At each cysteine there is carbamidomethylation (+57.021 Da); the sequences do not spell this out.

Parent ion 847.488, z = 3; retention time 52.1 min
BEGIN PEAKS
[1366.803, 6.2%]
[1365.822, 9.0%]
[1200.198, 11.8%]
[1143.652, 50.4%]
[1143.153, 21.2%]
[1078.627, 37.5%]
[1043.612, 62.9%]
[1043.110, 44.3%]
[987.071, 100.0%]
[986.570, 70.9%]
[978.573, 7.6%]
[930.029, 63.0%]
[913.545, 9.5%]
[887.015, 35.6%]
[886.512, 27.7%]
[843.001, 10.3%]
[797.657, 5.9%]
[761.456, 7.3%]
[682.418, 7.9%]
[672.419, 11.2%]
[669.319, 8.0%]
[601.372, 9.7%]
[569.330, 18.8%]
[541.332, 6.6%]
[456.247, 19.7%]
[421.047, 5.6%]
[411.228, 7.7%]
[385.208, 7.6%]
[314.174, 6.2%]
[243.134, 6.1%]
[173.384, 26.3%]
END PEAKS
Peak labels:
- internal-LE, 243.13
- internal-ALE, 314.17
- b4, 385.21
- b5, 456.25
- b6, 569.33
- y5, 601.37
- y6, 672.42
- b7, 682.42
- y13++, 761.46
- y14++, 843.00
- y15++, 886.51
- y15++ isotope, 887.02
- y8, 913.55
- y16++, 930.03
- y17++, 986.57
- y17++ isotope, 987.07
- y18++, 1043.11
- y18++ isotope, 1043.61
- y19++, 1078.63
- y20++, 1143.15
- y20++ isotope, 1143.65
- y12, 1365.82
Likeliest peptide: AALEAILSSYRPELIQLAVLVDR
Assignment confidence: 99%
Modified residues: none; Chemical formula: C115H194N30O34; Monoisotopic mass: 2539.4374 Da; Explained intensity: 88%; Measured neutral mass: 2539.442 Da

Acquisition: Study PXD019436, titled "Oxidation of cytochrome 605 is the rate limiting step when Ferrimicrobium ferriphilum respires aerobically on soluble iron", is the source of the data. The sample originates from Ferrimicrobium acidiphilum DSM 19497. Protein cleavage by trypsin. Note that the data were acquired on Orbitrap Fusion with HCD fragmentation.